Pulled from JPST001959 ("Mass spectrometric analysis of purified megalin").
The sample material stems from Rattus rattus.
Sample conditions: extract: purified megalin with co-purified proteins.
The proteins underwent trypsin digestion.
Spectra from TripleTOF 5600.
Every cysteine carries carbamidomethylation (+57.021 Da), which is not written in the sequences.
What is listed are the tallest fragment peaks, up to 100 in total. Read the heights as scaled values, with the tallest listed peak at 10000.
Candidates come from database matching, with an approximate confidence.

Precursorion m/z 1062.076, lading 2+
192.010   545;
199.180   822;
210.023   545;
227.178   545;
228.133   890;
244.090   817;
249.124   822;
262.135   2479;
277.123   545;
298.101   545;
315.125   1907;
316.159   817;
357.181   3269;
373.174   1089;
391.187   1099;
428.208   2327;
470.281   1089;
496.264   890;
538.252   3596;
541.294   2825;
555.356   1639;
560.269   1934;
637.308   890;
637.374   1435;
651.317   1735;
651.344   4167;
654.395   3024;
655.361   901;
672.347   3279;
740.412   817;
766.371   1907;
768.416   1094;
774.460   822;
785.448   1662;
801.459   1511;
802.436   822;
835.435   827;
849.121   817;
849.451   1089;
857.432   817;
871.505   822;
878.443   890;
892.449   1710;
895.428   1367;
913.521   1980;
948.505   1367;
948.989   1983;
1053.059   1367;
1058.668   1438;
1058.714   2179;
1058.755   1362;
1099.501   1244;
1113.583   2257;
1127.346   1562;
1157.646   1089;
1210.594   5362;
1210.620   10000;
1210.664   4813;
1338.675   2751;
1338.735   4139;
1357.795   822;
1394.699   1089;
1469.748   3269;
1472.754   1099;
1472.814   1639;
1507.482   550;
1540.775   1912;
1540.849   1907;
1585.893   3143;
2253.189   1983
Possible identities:
1. LIINEAMKPFSLDIFEDK (99%)
Mods: none
Formula: C98H155N21O29S
Matched intensity: 39%
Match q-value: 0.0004
Observed mass: 2122.137 Da
Fragment matches:
| m/z | ion |
|---|---|
| 1210.594 | y10 |
| 651.344 | y5 |
| 538.252 | y4 |
| 357.181 | int INE |
| 1469.748 | y12 |
| 1585.893 | b14 |
| 654.395 | b6 |
| 1338.675 | y11 |
| 262.135 | y2 |
| 948.989 | y16(2+) |
| 913.521 | b8 |
| 1540.775 | y13 |
| 766.371 | y6 |
| 892.449 | y15(2+) |
| 1053.059 | prec-18(2+) |
| 391.187 | y3 |
| 1472.754 | b13 |
| 768.416 | b7-17 |
| 373.174 | y3-18 |
| 1157.646 | b10 |
| 199.180 | a2 |
| 227.178 | b2 |